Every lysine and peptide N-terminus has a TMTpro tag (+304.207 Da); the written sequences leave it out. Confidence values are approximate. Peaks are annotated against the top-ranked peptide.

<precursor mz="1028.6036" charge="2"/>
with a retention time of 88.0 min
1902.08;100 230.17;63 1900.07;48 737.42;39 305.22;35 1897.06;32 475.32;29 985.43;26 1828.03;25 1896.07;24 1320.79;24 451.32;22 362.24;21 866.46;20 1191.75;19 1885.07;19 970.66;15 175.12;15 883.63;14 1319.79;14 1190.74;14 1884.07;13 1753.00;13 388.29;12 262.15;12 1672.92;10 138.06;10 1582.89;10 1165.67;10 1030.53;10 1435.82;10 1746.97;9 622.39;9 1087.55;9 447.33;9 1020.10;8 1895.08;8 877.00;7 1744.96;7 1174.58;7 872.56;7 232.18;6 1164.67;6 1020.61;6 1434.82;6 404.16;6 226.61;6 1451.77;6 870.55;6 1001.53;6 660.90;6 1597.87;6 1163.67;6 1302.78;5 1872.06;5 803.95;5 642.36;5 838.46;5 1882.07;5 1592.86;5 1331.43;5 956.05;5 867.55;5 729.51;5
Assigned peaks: cleaved tag at 305.22, b1 at 362.24, a2 at 447.33, y1 at 451.32, b2 at 475.32, b3 at 622.39, b4 at 737.42, a5 at 838.46, b5 at 866.46, y2 at 883.63, y3 at 970.66, p-NH3^2 at 1020.10, y5 at 1190.74, y5 M+1 at 1191.75, y6 at 1319.79, y7 at 1434.82, y7 M+1 at 1435.82
Proposed peptide: GLFDEYGSKK, near certain, 99%
Mods: only the fixed ones | Molecular formula: C76[13C]21H153N15[15N]6O26 | Precursor error: +5.1 ppm | Bonds covered: 8 of 9 | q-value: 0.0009 | Precursor neutral mass: 2055.193 Da | Stretches of unproven order: Y6-G7

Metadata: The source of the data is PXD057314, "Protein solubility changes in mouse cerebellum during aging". In terms of species, the sample is from Mus musculus. Recorded for this sample: run type: fraction series; material: cerebellum; fraction: 20. Proteolytic enzyme: trypsin. Acquired on Orbitrap Exploris 480 with HCD.